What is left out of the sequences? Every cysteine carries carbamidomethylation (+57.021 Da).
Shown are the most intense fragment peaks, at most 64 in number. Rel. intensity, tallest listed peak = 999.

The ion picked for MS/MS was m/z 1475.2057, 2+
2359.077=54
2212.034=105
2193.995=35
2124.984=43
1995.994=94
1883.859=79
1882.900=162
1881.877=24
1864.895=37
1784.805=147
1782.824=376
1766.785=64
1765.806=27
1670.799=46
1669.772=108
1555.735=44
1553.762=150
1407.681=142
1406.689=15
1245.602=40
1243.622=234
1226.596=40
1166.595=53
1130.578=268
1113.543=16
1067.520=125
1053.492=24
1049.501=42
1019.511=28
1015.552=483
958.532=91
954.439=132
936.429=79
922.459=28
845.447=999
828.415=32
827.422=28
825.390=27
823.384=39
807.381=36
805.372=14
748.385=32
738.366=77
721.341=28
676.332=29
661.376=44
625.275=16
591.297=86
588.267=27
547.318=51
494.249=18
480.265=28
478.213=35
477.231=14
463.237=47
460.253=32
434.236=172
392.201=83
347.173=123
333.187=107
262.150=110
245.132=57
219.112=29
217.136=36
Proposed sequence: LMFAQFSELVNDFYNN(+0.98)GLPSNLTASR, strong
Chemical formula: C132H197N33O42S
Calculated monoisotopic mass: 2948.4015 Da
Precursor mass error: -1.6 ppm
Explained intensity: 73%
Labelled peaks:
2359.077=54 ?
2212.034=105 y20
2193.995=35 ?
2124.984=43 y19
1995.994=94 y18
1883.859=79 ?
1882.900=162 y17
1881.877=24 ?
1864.895=37 y17-H2O
1784.805=147 ?
1782.824=376 ?
1766.785=64 y16-NH3
1765.806=27 y16-H2O
1670.799=46 ?
1669.772=108 y15
1555.735=44 ?
1553.762=150 ?
1407.681=142 y13
1406.689=15 ?
1245.602=40 ?
1243.622=234 ?
1226.596=40 y12-H2O
1166.595=53 b10
1130.578=268 y11
1113.543=16 y11-NH3
1067.520=125 b9
1053.492=24 ?
1049.501=42 b9-H2O
1019.511=28 ?
1015.552=483 y10
958.532=91 y9
954.439=132 b8
936.429=79 b8-H2O
922.459=28 ?
845.447=999 y8
828.415=32 y8-NH3
827.422=28 y8-H2O
825.390=27 b7
823.384=39 ?
807.381=36 b7-H2O
805.372=14 ?
748.385=32 y7
738.366=77 b6
721.341=28 b6-NH3
676.332=29 ?
661.376=44 ?
625.275=16 ?
591.297=86 b5
588.267=27 ?
547.318=51 y5
494.249=18 ?
480.265=28 ?
478.213=35 internal-MFAQ
477.231=14 internal-FSEL
463.237=47 b4
460.253=32 ?
434.236=172 y4
392.201=83 b3
347.173=123 internal-FAQ
333.187=107 y3
262.150=110 y2
245.132=57 b2
219.112=29 internal-FA
217.136=36 a2

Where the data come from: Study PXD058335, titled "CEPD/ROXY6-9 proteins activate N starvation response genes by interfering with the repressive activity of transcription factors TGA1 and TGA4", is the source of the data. The sample was obtained from Arabidopsis thaliana. Recorded for this sample: strain: Col-0; material: root; treatment: biotin 150 µM, 1 h; extract: streptavidin pull-down of biotinylated proteins. The proteins underwent trypsin digestion. The data come from Q Exactive HF. The peak lists were processed by MaxQuant, which moves fragments of known charge to their 1+ m/z.